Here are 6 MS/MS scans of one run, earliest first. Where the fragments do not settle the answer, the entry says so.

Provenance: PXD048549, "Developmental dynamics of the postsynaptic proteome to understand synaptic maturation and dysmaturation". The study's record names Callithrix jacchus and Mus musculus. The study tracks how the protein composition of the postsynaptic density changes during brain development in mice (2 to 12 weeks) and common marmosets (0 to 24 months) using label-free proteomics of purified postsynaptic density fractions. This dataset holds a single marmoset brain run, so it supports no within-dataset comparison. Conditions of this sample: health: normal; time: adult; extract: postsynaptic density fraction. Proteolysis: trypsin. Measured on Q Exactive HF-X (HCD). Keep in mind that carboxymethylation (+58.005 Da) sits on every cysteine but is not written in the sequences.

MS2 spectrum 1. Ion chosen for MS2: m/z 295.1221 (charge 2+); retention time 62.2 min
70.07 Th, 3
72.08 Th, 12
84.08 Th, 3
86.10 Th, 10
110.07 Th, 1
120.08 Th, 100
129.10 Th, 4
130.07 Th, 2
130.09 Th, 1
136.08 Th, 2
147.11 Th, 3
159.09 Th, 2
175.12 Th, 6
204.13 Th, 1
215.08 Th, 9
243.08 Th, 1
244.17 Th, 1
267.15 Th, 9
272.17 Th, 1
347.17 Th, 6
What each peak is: nothing assigned
Best candidate: unidentified

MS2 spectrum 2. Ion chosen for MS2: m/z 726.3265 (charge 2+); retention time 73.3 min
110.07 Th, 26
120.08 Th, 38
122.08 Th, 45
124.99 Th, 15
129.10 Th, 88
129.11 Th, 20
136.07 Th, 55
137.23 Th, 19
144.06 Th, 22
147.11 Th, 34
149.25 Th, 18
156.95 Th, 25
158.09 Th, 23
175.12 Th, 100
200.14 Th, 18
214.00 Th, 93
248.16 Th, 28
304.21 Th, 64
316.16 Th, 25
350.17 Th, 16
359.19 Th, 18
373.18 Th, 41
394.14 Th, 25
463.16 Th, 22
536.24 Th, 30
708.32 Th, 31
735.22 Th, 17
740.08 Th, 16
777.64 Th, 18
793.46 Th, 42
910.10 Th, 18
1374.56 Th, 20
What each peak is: nothing assigned
Best candidate: no confident match

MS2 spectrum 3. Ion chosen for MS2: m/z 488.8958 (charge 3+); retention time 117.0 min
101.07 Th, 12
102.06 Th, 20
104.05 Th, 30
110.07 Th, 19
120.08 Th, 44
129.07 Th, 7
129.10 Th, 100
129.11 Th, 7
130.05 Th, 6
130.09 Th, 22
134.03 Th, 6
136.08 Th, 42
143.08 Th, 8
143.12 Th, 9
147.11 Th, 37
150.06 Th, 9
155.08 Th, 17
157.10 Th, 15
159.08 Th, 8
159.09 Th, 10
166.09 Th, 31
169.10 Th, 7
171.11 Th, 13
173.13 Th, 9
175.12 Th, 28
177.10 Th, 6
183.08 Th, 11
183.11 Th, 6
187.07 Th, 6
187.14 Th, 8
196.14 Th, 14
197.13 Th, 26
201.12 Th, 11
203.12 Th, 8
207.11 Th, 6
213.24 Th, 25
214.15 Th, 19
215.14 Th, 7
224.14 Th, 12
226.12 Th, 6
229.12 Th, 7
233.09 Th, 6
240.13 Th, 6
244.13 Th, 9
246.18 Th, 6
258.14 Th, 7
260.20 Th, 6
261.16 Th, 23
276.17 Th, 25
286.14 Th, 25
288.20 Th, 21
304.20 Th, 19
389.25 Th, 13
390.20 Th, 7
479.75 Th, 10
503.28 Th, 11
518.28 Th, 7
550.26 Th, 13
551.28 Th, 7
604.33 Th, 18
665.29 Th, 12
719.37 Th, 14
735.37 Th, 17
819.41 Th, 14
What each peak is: nothing assigned
Best candidate: unassigned

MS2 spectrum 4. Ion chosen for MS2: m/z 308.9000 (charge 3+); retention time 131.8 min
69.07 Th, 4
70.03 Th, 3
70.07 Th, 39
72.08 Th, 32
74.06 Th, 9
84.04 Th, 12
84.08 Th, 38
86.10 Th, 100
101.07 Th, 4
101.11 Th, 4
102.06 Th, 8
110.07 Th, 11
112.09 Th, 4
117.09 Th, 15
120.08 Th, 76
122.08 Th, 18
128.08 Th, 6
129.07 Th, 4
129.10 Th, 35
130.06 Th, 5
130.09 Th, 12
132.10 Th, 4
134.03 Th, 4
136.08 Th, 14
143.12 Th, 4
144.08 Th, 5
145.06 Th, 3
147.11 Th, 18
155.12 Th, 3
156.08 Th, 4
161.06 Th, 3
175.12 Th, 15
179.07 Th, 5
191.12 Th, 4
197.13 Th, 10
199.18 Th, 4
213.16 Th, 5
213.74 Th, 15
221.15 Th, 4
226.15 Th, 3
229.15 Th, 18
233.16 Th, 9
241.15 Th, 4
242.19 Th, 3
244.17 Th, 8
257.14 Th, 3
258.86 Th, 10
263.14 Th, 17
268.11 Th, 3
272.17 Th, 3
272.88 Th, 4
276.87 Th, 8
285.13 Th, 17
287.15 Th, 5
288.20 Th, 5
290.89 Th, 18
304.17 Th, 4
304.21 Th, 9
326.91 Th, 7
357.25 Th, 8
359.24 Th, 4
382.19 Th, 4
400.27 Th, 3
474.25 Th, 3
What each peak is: nothing assigned
Best candidate: unassigned

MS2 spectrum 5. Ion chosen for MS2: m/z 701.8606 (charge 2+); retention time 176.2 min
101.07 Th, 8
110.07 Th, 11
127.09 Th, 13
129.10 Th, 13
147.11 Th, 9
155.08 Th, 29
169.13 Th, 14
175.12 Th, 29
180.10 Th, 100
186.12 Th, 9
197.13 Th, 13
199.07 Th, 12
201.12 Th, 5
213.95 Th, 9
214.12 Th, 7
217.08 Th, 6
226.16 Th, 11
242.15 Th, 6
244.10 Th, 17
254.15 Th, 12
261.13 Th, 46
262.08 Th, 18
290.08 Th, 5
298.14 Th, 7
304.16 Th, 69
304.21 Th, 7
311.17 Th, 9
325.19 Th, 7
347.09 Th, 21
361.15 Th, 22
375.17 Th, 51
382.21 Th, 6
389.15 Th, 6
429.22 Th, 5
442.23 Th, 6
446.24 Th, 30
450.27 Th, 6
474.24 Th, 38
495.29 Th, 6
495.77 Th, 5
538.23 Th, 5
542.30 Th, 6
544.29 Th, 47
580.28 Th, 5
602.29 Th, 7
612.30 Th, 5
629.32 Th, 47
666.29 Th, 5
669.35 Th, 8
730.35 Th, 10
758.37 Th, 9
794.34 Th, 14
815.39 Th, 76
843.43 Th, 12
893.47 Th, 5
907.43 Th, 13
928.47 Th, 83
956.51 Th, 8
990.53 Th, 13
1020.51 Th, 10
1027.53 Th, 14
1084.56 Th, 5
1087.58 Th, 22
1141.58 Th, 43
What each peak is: 175.12 is y1, 304.16 is y2, 629.32 is y5, 758.37 is y6, 815.39 is y7, 928.47 is y8, 1027.53 is y9, 1141.58 is y10, 261.13 is b2, 375.17 is b3, 474.24 is b4, 612.30 is y5-17, 197.13 is b2-64, 311.17 is b3-64, 446.24 is a4, 186.12 is int(NV-28), 214.12 is int(NV), 262.08 is int(M[+15.9949]N), 361.15 is int(M[+15.9949]NV)
Best candidate: IM[+15.9949]NVIGEPIDER with an M+1 precursor, 90%

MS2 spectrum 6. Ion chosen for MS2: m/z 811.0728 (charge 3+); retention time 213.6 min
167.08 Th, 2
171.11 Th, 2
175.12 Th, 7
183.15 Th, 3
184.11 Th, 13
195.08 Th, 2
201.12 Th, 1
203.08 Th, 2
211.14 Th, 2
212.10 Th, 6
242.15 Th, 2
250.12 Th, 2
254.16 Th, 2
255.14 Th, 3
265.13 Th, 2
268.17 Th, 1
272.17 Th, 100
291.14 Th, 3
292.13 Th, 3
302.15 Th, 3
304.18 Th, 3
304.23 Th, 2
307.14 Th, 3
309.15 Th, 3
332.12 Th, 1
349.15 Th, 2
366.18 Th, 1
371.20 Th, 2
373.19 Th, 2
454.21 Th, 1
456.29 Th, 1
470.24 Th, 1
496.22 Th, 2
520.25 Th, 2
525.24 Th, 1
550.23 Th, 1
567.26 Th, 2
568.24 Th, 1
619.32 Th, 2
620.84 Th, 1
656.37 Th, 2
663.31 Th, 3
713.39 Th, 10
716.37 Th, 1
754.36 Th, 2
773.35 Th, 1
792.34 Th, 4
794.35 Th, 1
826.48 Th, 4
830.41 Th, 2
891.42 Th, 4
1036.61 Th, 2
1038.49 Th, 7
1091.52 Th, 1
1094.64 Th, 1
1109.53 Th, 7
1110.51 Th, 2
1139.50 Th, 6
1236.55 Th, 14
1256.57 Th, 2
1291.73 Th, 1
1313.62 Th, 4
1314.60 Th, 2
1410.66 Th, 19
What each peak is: 175.12 is y1, 272.17 is y2, 456.29 is y4, 656.37 is y6, 713.39 is y7, 826.48 is y8, 1036.61 is y10, 1291.73 is y13, 203.08 is b2, 302.15 is b3, 254.16 is y2-18, 255.14 is y2-17, 171.11 is int(LG), 183.15 is int(PI-28), 211.14 is int(PI), 242.15 is int(LGA), 268.17 is int(GPI)
Best candidate: AMVFETM[+15.9949]GAGEPTGPILGAEALPR, 90%
Further peaks fit a co-eluting peptide: NPPGFAFVEFEDPR [z=2] - 212.10 is b2, 309.15 is b3, 366.18 is b4, 663.31 is y5, 891.42 is y7, 1038.49 is y8, 1109.53 is y9, 1313.62 is y11, 1410.66 is y12